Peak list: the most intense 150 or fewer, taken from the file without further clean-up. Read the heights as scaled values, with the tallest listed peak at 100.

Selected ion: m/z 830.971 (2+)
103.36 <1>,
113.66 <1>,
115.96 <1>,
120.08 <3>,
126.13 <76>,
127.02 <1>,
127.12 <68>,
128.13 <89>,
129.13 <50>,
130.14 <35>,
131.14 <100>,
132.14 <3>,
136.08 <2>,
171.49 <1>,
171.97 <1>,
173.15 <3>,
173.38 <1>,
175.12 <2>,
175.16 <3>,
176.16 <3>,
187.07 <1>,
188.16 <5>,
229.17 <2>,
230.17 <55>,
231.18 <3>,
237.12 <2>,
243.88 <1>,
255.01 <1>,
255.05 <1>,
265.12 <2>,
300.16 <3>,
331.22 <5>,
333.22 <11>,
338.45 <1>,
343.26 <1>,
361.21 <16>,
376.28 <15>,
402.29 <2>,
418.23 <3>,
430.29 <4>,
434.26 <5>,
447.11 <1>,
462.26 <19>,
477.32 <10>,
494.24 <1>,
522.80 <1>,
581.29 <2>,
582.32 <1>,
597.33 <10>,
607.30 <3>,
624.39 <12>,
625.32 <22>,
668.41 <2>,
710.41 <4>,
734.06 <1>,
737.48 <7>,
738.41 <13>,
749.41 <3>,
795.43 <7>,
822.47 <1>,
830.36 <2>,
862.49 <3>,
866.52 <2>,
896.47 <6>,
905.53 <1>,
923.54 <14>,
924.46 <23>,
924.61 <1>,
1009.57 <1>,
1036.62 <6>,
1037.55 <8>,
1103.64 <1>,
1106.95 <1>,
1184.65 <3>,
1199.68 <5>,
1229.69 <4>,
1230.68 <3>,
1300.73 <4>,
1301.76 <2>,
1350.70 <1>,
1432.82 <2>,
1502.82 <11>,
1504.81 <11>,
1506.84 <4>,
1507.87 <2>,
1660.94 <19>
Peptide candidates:
  (+229.16)-MTYIGEIFTK(+229.16) - confident, 99%
Modifications: a TMT 6/10/11-plex tag on the N-terminus and a TMT 6/10/11-plex tag on K10
Chemical formula: C72[13C]8H127N13[15N]2O20S
Calculated monoisotopic mass: 1659.9312 Da
Intensity explained: 87%
Neutral mass: 1659.927 Da
What each peak is: {"376.28": "y1", "477.32": "y2", "624.39": "y3", "737.48": "y4", "866.52": "y5", "923.54": "y6", "1036.62": "y7", "1199.68": "y8", "1300.73": "y9", "361.21": "b1", "462.26": "b2", "625.32": "b3", "738.41": "b4", "795.43": "b5", "924.46": "b6", "1037.55": "b7", "905.53": "y6-H2O", "607.30": "b3-H2O", "333.22": "a1", "434.26": "a2", "597.33": "a3", "710.41": "a4", "896.47": "a6", "822.47": "precursor-NH3++", "1660.94": "precursor", "187.07": "int(GE)", "237.12": "int(TY-CO)", "265.12": "int(TY)", "300.16": "int(IGE)", "120.08": "F immonium", "136.08": "Y immonium", "230.17": "whole tag", "126.13": "tag reporter", "127.12": "tag reporter", "128.13": "tag reporter", "129.13": "tag reporter", "130.14": "tag reporter", "131.14": "tag reporter", "132.14": "tag reporter 13C", "231.18": "whole tag 13C"}

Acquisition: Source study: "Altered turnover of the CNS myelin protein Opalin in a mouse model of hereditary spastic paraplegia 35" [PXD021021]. Sample organism: Mus musculus. Myelin purified from brain by sucrose gradient; acetone precipitation, DTT reduction, acrylamide alkylation, trypsin digestion, TMTsixplex labelling, OFFGEL fractionation (12 fractions), StageTip desalting; Easy-nLC C18 60 min gradient, Orbitrap Velos HCD top10. The digestion used trypsin. Which instrument? LTQ Orbitrap Velos. Processing: isotope clusters collapsed and converted to charge 1; other peaks left as measured.